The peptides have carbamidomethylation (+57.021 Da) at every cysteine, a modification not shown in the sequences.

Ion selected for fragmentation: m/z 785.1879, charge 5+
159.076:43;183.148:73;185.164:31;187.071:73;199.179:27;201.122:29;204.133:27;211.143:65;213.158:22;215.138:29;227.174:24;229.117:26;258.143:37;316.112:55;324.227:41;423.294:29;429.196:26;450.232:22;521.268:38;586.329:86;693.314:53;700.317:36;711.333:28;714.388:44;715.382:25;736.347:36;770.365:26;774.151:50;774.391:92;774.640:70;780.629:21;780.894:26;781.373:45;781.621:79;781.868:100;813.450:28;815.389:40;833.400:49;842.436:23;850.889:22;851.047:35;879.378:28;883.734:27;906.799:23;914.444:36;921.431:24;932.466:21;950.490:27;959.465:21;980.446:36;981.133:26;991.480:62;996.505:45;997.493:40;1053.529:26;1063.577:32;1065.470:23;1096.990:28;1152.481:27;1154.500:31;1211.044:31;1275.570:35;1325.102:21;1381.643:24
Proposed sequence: GEELFTGVVPILVELDGDVNGHKFSVSGEGEGDATYGK, 60%
Observed mass: 3920.903 Da
Peaks accounted for:
159.076: a2
187.071: b2
204.133: y2
258.143: TGV internal
316.112: b3
324.227: PIL internal
423.294: VPIL internal
429.196: b4
450.232: y4-H2O
521.268: y5-H2O
693.314: y7-H2O
711.333: y7
815.389: b8-H2O
833.400: b8
879.378: y9-H2O
932.466: b9
1096.990: y22-H2O^2
1152.481: y12-H2O
1154.500: y23-H2O^2
1211.044: y24-H2O^2
1275.570: y25-H2O^2
1325.102: y26-H2O^2
1381.643: y27-H2O^2

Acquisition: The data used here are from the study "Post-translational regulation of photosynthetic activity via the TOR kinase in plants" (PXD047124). The sample comes from Nicotiana benthamiana. Experimental condition: material: leaf; treatment: vehicle (DMSO). Peptides were produced with trypsin as the protease. Acquisition details: instrument Q Exactive, fragmentation HCD.